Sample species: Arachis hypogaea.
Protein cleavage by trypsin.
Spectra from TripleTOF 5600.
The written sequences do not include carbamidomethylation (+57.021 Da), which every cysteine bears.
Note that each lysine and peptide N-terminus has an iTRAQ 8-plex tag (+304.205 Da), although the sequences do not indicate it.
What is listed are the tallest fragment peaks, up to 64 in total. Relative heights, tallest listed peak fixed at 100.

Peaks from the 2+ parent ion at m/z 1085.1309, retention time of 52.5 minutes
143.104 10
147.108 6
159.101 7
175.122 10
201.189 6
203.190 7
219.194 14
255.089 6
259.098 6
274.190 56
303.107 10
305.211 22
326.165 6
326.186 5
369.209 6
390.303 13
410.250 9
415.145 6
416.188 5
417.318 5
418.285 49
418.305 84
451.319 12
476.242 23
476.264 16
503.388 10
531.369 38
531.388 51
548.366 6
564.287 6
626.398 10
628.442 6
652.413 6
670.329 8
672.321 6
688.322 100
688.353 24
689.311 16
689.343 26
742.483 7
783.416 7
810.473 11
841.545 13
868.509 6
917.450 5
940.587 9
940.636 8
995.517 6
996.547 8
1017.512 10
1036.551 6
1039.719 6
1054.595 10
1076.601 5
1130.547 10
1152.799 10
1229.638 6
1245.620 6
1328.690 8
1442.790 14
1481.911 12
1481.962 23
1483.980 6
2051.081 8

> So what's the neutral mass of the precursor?
Result 2168.247 Da; calc: (m/z − 1.00728) × 2.

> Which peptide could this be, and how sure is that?
ILPNVVVLTIDPDSDVR (confidence 99%)

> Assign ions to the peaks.
175.12 [y1], 274.19 [y2], 476.24 [y4], 688.32 [y6], 1130.55 [y10], 1229.64 [y11], 1328.69 [y12], 418.31 [b1], 531.39 [b2], 628.44 [b3], 742.48 [b4], 841.55 [b5], 1481.91 [b11], 390.30 [a1], 503.39 [a2], 1076.60 [prec-17^2+], 415.15 [internal DPDS], 305.21 [tag ion]

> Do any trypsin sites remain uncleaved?
No missed cleavages.

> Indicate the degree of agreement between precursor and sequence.
The m/z calculates to 1085.1252, so the error is +5.2 ppm.

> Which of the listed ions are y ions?
y1, y2, y4, y6, y10, y11 and y12.